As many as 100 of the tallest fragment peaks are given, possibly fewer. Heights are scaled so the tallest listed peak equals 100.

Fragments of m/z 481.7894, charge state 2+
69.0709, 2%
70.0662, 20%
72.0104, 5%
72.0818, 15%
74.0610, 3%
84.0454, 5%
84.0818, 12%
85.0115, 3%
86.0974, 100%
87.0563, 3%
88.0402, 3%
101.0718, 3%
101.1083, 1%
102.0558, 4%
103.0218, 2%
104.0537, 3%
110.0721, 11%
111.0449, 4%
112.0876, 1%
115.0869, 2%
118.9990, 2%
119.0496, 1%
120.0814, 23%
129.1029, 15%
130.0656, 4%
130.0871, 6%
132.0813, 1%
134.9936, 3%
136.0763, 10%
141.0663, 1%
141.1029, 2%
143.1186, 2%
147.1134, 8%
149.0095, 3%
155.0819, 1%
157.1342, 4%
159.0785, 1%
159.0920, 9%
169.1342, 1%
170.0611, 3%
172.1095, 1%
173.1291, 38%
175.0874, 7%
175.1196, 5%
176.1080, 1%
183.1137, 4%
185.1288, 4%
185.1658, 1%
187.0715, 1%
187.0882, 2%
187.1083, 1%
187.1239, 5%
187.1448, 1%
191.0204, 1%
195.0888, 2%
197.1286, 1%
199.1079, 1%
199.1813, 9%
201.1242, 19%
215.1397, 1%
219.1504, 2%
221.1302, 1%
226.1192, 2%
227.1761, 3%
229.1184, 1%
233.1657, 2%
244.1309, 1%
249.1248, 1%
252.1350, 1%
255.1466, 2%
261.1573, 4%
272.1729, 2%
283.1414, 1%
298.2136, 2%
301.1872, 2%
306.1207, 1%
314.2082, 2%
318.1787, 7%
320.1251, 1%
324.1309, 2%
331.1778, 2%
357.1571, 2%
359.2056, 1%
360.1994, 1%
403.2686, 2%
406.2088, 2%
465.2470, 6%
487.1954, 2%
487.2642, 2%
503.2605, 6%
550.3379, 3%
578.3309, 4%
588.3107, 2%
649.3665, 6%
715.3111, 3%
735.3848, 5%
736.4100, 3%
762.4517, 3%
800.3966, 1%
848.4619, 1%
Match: SLLALFGNK - confident, 99%
Elemental formula: C45H75N11O12 | Calculated mass: 961.5597 Da | Share of listed intensity explained: 56% | Backbone bonds with an ion: 7 of 8 | Observed mass: 961.564 Da
Marked peaks:
* 84.0818 = immonium K-NH3
* 86.0974 = immonium L/I
* 87.0563 = immonium N
* 101.1083 = immonium K
* 120.0814 = immonium F
* 129.1029 = y1-H2O+
* 130.0871 = y1-NH3+
* 147.1134 = y1+
* 157.1342 = internal-LA-CO
* 173.1291 = a2+
* 183.1137 = b2-H2O+
* 185.1288 = internal-LA
* 199.1813 = internal-LL-CO
* 201.1242 = b2+
* 227.1761 = internal-LL
* 244.1309 = y2-NH3+
* 261.1573 = y2+
* 298.2136 = internal-LLA
* 314.2082 = b3+
* 318.1787 = y3+
* 465.2470 = y4+
* 578.3309 = y5+
* 649.3665 = y6+
* 762.4517 = y7+

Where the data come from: The study covers Candidatus Kuenenia stuttgartensis and Candidatus Brocadia sapporoensis. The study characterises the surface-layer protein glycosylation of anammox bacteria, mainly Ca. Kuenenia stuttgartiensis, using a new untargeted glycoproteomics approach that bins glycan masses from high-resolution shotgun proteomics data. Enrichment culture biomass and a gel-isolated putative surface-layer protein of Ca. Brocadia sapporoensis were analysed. Sample conditions: material: enrichment culture biomass. Peptides were produced with trypsin as the protease. Acquired on Q Exactive with HCD.